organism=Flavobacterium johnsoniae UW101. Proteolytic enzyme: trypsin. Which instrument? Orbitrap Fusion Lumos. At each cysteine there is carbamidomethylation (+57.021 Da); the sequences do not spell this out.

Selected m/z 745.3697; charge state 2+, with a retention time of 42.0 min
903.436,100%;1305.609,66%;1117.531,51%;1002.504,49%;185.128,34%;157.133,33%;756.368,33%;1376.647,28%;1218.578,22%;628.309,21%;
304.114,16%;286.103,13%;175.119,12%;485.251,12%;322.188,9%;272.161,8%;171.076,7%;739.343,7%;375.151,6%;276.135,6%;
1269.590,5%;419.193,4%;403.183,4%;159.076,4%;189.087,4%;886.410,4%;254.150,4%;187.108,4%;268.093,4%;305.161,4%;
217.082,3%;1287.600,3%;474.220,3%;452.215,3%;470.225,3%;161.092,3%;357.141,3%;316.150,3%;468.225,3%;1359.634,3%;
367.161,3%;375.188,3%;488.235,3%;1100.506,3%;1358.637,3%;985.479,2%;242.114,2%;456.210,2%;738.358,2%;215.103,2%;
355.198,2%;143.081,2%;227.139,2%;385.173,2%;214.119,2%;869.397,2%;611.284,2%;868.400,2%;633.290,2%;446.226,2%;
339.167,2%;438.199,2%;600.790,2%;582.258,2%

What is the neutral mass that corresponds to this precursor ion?
The value is 1488.725 Da, the product of (m/z − 1.00728) and 2.

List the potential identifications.
IASTDVFQE(me)YFR (90%)

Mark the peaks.
157.133 [a2], 159.076 [internal-AS], 161.092 [internal-ST-CO], 171.076 [internal-ST-H2O], 175.119 [y1], 185.128 [b2], 187.108 [internal-DV-CO], 189.087 [internal-ST], 215.103 [internal-DV], 217.082 [internal-TD], 254.150 [b3-H2O], 272.161 [b3], 276.135 [internal-FQ], 286.103 [internal-STD-H2O], 304.114 [internal-STD], 305.161 [y2-NH3], 316.150 [internal-TDV], 322.188 [y2], 355.198 [b4-H2O], 375.151 [internal-ASTD], 403.183 [internal-STDV], 419.193 [internal-FQE(me)], 468.225 [y3-NH3], 470.225 [b5-H2O], 485.251 [y3], 488.235 [b5], 582.258 [internal-FQE(me)Y], 600.790 [y9-H2O++], 611.284 [y4-NH3], 628.309 [y4], 738.358 [y5-H2O], 739.343 [y5-NH3], 756.368 [y5], 886.410 [y6-NH3], 903.436 [y6], 985.479 [y7-NH3], 1002.504 [y7], 1100.506 [y8-NH3], 1117.531 [y8], 1218.578 [y9], 1287.600 [y10-H2O], 1305.609 [y10], 1358.637 [y11-H2O], 1359.634 [y11-H2O 13C], 1376.647 [y11]

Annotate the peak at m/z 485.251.
That peak, m/z 485.251, is y3: the last 3 residues (YFR), charge 1+.